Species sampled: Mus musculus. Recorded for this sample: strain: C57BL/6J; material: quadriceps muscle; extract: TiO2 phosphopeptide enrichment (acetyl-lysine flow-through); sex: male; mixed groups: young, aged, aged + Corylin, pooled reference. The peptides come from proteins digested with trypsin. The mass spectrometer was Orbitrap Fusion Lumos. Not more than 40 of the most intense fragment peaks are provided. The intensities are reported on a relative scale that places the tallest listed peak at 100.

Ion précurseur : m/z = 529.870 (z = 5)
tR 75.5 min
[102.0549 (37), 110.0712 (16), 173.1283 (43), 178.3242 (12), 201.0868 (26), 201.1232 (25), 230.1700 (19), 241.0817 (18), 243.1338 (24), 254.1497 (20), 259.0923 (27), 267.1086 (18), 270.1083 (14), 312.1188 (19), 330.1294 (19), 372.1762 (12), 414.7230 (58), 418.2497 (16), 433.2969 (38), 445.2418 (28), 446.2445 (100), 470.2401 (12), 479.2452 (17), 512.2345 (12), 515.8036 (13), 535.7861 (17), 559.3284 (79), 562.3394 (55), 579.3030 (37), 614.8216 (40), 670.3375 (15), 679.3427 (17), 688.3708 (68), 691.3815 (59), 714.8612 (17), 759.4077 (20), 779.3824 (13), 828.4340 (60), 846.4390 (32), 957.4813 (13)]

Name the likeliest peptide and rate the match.
1) [TMT6plex]-SELQ[Deamidated]ASLEEAEASLEHEEGK[TMT6plex], near certain, 99%

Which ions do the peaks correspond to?
imm. E at 102.0549, imm. H at 110.0712, int SL-CO at 173.1283, int Q[Deamidated]A at 201.0868, int SL at 201.1232, tag ion at 230.1700, int EE-H2O at 241.0817, int EL at 243.1338, int EE at 259.0923, int EH at 267.1086, int EEA-H2O at 312.1188, int EEA at 330.1294, int ELQ[Deamidated] at 372.1762, y5^2 at 414.7230, a2 at 418.2497, y2 at 433.2969, b2 at 446.2445, y6-H2O^2 at 470.2401, y6^2 at 479.2452, y7^2 at 535.7861, b3 at 559.3284, y3 at 562.3394, y8^2 at 579.3030, y9^2 at 614.8216, y10-H2O^2 at 670.3375, y10^2 at 679.3427, b4 at 688.3708, y4 at 691.3815, y11^2 at 714.8612, b5 at 759.4077, y12^2 at 779.3824, y5 at 828.4340, b6 at 846.4390, y6 at 957.4813